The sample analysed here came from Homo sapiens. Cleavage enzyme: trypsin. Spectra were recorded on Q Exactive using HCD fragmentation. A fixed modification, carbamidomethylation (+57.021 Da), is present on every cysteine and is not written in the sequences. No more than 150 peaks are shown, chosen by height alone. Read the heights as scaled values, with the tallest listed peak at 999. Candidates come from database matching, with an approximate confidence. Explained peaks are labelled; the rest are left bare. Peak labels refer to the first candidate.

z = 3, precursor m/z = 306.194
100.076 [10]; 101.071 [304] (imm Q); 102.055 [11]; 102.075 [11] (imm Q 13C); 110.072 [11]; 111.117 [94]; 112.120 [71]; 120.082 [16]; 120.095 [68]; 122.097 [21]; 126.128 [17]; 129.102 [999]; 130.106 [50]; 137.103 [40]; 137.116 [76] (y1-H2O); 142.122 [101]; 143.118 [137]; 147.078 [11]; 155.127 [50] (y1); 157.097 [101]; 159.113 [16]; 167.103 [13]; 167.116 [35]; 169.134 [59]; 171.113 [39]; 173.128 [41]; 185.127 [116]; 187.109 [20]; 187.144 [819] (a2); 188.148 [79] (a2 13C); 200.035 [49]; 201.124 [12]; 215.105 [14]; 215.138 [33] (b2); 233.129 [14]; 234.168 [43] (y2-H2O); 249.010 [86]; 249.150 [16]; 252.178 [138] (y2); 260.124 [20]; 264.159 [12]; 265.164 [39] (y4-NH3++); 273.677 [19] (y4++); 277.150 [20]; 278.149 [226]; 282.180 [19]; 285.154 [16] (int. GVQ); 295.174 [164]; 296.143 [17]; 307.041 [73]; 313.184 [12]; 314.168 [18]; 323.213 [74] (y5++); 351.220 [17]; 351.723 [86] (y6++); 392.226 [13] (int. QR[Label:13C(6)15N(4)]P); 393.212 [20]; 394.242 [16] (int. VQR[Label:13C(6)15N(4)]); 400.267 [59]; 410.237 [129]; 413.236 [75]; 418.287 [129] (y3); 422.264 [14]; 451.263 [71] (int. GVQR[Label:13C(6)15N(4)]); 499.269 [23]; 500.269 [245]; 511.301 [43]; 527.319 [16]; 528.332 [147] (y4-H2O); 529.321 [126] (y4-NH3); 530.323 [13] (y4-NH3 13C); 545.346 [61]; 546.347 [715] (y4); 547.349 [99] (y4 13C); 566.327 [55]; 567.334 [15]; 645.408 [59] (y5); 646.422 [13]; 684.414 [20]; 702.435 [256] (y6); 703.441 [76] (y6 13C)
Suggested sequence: TLGVQR[Label:13C(6)15N(4)]PK[Label:13C(6)15N(2)] - 0.99
Mods: a heavy SILAC label on R6 and a heavy SILAC label on K8 | Monoisotopic mass: 915.5621 Da | Cleavages seen: 6 of 7 | Source protein: Myb-binding protein 1A (MYBBP1A, Q9BQG0) | Protein positions: 1141-1148 | Protein's organism: Homo sapiens | Residues whose order the peaks leave open: T1-L2